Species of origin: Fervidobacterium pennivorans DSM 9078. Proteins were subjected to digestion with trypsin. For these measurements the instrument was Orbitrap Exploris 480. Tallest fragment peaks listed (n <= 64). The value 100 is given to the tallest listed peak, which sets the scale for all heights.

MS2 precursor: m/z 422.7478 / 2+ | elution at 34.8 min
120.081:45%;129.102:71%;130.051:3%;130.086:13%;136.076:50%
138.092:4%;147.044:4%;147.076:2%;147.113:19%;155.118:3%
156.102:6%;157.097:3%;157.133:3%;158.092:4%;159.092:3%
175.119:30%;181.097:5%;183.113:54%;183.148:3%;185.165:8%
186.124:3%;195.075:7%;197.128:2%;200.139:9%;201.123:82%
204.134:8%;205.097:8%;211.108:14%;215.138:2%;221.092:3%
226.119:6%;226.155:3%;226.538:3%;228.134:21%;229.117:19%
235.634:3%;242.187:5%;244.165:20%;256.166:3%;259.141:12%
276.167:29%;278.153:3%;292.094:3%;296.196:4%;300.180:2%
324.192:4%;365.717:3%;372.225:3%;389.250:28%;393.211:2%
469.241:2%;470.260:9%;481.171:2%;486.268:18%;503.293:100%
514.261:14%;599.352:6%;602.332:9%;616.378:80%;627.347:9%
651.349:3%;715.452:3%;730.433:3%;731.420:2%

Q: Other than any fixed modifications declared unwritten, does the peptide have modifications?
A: None.

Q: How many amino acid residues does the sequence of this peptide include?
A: Residue count: 7.

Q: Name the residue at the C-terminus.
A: It is arginine (R).

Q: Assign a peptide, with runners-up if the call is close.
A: EVINITR
How sure: 99%
Next best: n/a

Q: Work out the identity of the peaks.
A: 158.092 y1-NH3, 175.119 y1, 197.128 internal-IT-H2O, 200.139 internal-IN-CO, 201.123 a2, 211.108 b2-H2O, 215.138 internal-IT, 228.134 internal-IN, 229.117 b2, 259.141 y2-NH3, 276.167 y2, 300.180 y5-NH3^2, 324.192 b3-H2O, 372.225 y3-NH3, 389.250 y3, 486.268 y4-NH3, 503.293 y4, 599.352 y5-NH3, 616.378 y5, 715.452 y6

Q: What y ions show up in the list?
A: y1, y2, y3, y4, y5 and y6.

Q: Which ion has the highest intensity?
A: That peak, m/z 503.293, is y4: the last 4 residues (NITR), charge 1+.

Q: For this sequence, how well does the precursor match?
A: Calc. m/z 422.7480, error -0.4 ppm.

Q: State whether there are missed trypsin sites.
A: Zero missed sites.